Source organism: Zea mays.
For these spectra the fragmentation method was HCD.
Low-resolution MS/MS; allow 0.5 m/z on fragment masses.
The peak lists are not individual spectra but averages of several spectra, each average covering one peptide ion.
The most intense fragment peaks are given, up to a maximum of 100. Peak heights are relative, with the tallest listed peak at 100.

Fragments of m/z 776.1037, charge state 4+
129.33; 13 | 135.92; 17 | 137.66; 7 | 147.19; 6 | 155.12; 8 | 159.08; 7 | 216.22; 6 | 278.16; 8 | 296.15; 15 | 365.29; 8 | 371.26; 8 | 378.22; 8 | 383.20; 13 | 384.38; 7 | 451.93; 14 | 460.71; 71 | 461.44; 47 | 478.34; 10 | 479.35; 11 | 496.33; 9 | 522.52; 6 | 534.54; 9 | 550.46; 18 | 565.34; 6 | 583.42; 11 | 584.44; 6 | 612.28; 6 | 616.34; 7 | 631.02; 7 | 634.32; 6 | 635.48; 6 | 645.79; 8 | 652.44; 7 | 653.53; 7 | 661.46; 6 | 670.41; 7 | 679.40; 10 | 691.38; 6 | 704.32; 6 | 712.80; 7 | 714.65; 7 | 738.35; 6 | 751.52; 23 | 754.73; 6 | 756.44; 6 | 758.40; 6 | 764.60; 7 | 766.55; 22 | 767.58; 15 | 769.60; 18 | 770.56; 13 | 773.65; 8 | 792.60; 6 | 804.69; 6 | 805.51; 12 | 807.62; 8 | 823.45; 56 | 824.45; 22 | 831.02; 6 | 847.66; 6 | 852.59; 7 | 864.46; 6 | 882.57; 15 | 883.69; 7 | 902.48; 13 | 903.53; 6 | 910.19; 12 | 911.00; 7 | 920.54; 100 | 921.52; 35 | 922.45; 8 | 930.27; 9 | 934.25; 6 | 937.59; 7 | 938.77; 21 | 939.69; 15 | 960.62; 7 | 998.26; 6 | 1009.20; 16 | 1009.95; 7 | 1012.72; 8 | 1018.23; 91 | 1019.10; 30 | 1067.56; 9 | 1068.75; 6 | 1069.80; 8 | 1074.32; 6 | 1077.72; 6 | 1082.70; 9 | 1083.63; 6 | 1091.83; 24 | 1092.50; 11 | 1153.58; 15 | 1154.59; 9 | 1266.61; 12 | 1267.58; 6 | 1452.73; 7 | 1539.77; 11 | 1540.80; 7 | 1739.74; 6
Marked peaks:
ion	m/z
y1	147.19
y4	378.22
y5	479.35
y6	550.46
y7	679.40
y8	766.55
y9	823.45
y10	920.54
y10^2	460.71
y11	1067.56
y11^2	534.54
b2	159.08
b3	296.15
b4	383.20
b5	496.33
b6	583.42
b7	670.41
b8	769.60
b9	882.57
b12^2	631.02
b16^2	852.59
b17^2	910.19
b18^2	960.62
b19^2	1018.23
b20^2	1091.83
y1-18	129.33
y2-18	216.22
y7-18	661.46
y9-18	805.51
y10-18	902.48
y13-17	1266.61
b3-18	278.16
b4-18	365.29
b5-18	478.34
b6-18	565.34
b7-18	652.44
b8-18	751.52
b9-18	864.46
b19-18^2	1009.20
b20-18^2	1082.70
immonium Y	135.92
y9 isotope	824.45
b9 isotope	883.69
y11 isotope	1068.75
y13-17 isotope	1267.58
Top hit: SAHSLSSVLSQYRGDDDTDFPGSEATSGSK
How sure: 99%
Modified residues: none
Molecular formula: C128H197N37O53
Calculated mass: 3100.3857 Da
Explained intensity: 60%
Backbone bonds with an ion: 21 of 29
Stretches of unproven order: S1-A2, S10-Y12, R13-D16, S27-S29